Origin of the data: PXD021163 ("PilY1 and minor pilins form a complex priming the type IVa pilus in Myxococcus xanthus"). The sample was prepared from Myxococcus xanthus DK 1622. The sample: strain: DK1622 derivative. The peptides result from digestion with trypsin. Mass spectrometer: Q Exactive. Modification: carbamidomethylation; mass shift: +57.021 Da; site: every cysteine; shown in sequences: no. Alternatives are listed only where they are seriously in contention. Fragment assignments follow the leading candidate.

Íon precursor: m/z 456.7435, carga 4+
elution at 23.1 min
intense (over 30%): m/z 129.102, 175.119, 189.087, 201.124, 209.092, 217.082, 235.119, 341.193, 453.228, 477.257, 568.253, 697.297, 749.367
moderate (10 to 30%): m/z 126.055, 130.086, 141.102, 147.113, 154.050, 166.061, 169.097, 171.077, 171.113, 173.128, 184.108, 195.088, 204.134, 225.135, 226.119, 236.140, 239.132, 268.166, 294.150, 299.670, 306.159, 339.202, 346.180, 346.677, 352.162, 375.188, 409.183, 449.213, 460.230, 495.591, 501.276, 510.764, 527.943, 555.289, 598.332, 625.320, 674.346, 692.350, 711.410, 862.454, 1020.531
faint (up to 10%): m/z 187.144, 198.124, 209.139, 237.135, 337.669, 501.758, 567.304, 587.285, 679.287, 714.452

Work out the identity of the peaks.
147.113 -> y1, 204.134 -> y2, 341.193 -> y3, 555.289 -> y5, 692.350 -> y6, 346.677 -> y6^2+, 749.367 -> y7, 375.188 -> y7^2+, 862.454 -> y8, 1020.531 -> y10, 510.764 -> y10^2+, 567.304 -> y11^2+, 495.591 -> y14^3+, 527.943 -> y15^3+, 477.257 -> b4, 239.132 -> b4^2+, 346.180 -> b6^2+, 129.102 -> y1-H2O, 130.086 -> y1-NH3, 501.758 -> y10-H2O^2+, 225.135 -> b2-H2O, 226.119 -> b2-NH3, 460.230 -> b4-NH3, 337.669 -> b6-NH3^2+, 352.162 -> internal HVN[Deamidated], 409.183 -> internal GHVD, 449.213 -> internal PHVN[Deamidated]

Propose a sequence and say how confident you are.
NKPHVN[Deamidated]IGTIGHVDHGK
Probability: 95%

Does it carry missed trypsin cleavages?
Zero missed sites.

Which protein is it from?
Elongation factor Tu 2 (tuf2, Q1D776), residues 9 to 25 (shared; other genes: 1).